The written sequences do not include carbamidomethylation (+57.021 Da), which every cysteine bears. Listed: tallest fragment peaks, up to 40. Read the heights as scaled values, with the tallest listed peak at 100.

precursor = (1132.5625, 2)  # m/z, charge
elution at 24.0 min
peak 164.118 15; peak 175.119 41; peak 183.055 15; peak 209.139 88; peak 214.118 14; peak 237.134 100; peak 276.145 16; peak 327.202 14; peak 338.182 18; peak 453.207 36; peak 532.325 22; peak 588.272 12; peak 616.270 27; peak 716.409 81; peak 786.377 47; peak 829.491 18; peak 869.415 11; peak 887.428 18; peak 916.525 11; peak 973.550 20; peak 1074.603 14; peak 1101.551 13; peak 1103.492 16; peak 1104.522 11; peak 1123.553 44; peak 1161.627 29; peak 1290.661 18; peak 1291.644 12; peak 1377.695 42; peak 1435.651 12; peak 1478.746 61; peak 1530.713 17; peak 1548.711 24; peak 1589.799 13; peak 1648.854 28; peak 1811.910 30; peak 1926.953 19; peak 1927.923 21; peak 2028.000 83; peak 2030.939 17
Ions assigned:
* 175.119 = y1
* 532.325 = y4
* 716.409 = y6
* 829.491 = y7
* 916.525 = y8
* 973.550 = y9
* 1074.603 = y10
* 1161.627 = y11
* 1290.661 = y12
* 1377.695 = y13
* 1478.746 = y14
* 1648.854 = y15
* 1811.910 = y16
* 1926.953 = y17
* 2028.000 = y18
* 237.134 = b2
* 338.182 = b3
* 453.207 = b4
* 616.270 = b5
* 786.377 = b6
* 887.428 = b7
* 1103.492 = b9
* 1435.651 = b13
* 1548.711 = b14
* 869.415 = b7-H2O
* 1530.713 = b14-H2O
* 209.139 = a2
* 588.272 = a5
* 1123.553 = parent-H2O++
Sequence: HVTDYK(ac)TSESTGSLPSPFLR - 99%
Modified residues: acetylation on K6
Molecular formula: C100H154N26O34
Precursor mass error: -0.7 ppm
Backbone bonds with an ion: 15 of 19
Protein's organism: Homo sapiens

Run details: Taxonomy: Homo sapiens. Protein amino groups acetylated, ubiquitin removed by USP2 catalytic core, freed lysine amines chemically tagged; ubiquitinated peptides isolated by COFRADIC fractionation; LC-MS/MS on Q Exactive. Experimental condition: run type: fraction series; strain: Jurkat; material: cell lysate; extract: ubiquitinated peptides (COFRADIC enrichment); method: Q Exactive. The peptides result from digestion with trypsin. For these spectra the fragmentation method was HCD.